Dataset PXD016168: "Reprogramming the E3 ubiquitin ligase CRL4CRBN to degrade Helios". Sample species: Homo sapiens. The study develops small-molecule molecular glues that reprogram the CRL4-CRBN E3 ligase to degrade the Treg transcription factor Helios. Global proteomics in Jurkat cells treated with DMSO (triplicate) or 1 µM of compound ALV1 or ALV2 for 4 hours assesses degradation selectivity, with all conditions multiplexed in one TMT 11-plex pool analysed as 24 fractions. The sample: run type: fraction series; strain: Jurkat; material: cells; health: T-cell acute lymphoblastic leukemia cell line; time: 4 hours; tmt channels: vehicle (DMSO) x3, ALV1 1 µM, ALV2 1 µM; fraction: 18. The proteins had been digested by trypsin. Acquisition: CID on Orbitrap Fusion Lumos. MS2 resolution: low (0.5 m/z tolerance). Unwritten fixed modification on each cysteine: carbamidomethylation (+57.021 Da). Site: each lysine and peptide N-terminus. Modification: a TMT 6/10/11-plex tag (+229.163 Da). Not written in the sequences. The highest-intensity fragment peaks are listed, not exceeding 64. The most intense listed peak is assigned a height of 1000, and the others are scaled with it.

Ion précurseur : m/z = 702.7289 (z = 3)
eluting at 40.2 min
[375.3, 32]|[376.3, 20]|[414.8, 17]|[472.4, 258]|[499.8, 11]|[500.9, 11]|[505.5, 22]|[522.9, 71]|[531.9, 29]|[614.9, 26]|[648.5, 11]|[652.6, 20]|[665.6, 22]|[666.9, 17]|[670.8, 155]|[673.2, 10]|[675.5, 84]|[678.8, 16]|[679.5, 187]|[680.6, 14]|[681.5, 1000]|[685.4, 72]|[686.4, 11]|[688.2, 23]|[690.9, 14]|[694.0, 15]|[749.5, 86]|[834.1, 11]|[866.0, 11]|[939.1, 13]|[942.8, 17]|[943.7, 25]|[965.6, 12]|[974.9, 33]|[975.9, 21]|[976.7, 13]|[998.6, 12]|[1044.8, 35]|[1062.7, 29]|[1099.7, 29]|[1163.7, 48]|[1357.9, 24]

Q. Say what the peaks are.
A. y2 505.5, y3 652.6, y4 749.5, y4++ 375.3, y6 965.6, y7 1062.7, y7++ 531.9, y8 1163.7, b4 943.7, b4++ 472.4, b5 1044.8, b7++ 614.9, b8 1357.9, b8++ 679.5, b8-H2O++ or b8-NH3++ 670.8

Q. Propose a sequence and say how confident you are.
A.
  KLQDTPSEPM[Oxidation]EK, 99%